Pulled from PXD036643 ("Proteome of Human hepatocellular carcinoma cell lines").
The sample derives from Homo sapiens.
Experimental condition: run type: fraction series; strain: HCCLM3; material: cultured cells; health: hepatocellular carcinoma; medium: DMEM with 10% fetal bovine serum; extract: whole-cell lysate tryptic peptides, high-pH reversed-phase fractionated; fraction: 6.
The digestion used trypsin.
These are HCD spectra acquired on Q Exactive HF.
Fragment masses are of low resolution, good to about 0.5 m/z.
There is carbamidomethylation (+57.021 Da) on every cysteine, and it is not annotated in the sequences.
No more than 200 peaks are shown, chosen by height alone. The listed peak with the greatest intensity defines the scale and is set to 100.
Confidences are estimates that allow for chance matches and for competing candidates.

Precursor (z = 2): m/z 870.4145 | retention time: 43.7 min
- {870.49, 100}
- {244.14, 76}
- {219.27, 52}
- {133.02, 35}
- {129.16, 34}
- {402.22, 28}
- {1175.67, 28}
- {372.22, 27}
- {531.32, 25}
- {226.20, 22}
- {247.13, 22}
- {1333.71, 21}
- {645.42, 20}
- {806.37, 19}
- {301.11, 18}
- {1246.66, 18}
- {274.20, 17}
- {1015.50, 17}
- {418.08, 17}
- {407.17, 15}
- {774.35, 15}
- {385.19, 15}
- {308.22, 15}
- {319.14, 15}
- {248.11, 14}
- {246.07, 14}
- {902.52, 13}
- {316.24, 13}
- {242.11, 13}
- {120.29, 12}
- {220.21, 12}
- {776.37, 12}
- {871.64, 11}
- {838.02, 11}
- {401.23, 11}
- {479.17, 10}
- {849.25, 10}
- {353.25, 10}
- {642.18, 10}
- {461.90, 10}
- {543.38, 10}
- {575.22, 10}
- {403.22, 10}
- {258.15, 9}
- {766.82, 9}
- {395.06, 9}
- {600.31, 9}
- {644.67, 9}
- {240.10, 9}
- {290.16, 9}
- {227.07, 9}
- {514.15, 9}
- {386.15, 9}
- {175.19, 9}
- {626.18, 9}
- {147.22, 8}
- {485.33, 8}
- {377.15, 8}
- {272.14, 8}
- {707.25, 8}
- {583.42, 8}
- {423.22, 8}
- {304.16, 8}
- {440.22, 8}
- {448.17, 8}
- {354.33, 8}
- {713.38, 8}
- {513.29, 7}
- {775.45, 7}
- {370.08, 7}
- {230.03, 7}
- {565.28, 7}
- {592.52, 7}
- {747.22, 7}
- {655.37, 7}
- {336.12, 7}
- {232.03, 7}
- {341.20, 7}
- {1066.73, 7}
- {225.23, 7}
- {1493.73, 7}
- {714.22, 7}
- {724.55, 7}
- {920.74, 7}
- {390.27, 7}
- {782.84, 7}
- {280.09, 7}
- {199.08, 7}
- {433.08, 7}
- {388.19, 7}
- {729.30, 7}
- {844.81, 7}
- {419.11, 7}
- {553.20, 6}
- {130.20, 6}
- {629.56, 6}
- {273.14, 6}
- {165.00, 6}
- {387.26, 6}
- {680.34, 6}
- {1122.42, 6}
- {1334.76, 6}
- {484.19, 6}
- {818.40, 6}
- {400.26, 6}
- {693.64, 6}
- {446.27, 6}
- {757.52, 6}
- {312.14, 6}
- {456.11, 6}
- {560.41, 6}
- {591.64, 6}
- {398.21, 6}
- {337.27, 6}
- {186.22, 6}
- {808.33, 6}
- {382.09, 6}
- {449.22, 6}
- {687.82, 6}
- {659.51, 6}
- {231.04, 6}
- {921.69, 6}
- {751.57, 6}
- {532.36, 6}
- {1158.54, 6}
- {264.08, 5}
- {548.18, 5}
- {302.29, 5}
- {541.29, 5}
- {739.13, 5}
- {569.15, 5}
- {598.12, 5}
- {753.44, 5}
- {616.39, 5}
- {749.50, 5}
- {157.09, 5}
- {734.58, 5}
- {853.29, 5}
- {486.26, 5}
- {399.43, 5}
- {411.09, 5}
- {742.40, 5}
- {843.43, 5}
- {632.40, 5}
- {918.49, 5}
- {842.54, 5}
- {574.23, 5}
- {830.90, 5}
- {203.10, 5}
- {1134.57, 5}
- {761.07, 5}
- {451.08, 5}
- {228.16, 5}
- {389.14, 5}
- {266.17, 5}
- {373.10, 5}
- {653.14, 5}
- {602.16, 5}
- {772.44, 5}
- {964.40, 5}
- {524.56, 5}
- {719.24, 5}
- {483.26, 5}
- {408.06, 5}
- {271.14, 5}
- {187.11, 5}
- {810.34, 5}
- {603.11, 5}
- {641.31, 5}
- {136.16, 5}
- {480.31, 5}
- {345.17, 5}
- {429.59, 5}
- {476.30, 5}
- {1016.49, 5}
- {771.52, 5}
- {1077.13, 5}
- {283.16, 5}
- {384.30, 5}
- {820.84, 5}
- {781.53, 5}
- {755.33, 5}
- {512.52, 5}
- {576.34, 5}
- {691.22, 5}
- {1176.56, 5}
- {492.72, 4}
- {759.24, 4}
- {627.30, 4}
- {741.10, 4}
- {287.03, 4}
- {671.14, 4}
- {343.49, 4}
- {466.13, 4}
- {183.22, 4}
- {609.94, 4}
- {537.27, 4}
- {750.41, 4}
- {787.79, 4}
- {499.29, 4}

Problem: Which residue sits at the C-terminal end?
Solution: Lysine, i.e. K.

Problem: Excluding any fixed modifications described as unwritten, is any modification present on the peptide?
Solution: No, none to report.

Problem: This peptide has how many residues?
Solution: Length: 14 residues.

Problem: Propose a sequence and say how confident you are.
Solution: VFCSACLQECLKPK (confidence 99%)

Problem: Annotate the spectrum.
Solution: y1-H2O (129.16) | y1 (147.22) | a2 (219.27) | y2 (244.14) | b2 (247.13) | y3 (372.22) | y3 13C (373.10) | b3 (407.17) | b3 13C (408.06) | a4 (466.13) | y4 (485.33) | a5 (537.27) | b5 (565.28) | y5 (645.42) | b6-H2O (707.25) | y6 (774.35) | y6 13C (775.45) | a7 (810.34) | y7 (902.52) | y8 (1015.50) | y8 13C (1016.49) | y9-NH3 (1158.54) | y9 (1175.67) | y9 13C (1176.56) | y10 (1246.66) | y11 (1333.71) | y11 13C (1334.76) | y12 (1493.73)